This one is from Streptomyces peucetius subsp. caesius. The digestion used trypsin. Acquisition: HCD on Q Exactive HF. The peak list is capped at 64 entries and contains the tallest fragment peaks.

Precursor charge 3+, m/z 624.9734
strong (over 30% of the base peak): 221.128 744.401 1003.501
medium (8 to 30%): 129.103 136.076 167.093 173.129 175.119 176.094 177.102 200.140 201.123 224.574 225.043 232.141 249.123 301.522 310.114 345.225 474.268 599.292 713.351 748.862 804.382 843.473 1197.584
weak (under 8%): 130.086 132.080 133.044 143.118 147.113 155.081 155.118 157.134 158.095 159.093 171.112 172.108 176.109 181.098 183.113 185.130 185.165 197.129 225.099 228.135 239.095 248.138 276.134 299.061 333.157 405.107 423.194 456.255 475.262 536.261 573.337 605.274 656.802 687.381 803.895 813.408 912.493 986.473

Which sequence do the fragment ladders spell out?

The precursor m/z of 624.9734 at charge 3+ translates to a neutral mass of 1871.898 Da.

y ladder, starting at 19.018 for water plus a proton, read from the C-terminus:
y1 175.119: +156.101 = R
y2 232.141: +57.022 = G
y3 345.225: +113.084 = L/I
y4 474.268: +129.043 = E
y5 573.337: +99.069 = V
y6 687.381: +114.044 = N
y7 744.401: +57.020 = G
y8 843.473: +99.072 = V
y9 1003.501: +160.028 = C(+57.02)
y10 1197.584: +194.083 = H(+57.02)
Step from the last y ion to MH+: 675.32 = residues not identified by this step

These steps get as far as {675.32}H[Carbamidomethyl]C[Carbamidomethyl]VGNVELGR, leaving the gaps open. L is written for L/I.

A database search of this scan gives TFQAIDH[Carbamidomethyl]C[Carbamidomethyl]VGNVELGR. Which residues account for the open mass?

- TFQAID: calculated 675.323, observed 675.32
Peptide mass: 1871.895 Da (calculated).

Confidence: fairly confident, 90%
Ions assigned: 133.044 [imm. C(cam)], 143.118 [int(LG-CO)], 157.134 [int(AI-CO)], 158.095 [y1-NH3], 171.112 [int(LG)], 175.119 [y1], 185.130 [int(AI)], 221.128 [a2], 232.141 [y2], 248.138 [int(FQ-CO)], 249.123 [b2], 276.134 [int(FQ)], 310.114 [int(DH[Carbamidomethyl])], 345.225 [y3], 456.255 [y4-H2O], 474.268 [y4], 573.337 [y5], 599.292 [y10++], 656.802 [y11++], 687.381 [y6], 713.351 [y12++], 744.401 [y7], 748.862 [y13++], 803.895 [y14-H2O++], 804.382 [y14-NH3++], 843.473 [y8], 986.473 [y9-NH3], 1003.501 [y9], 1197.584 [y10]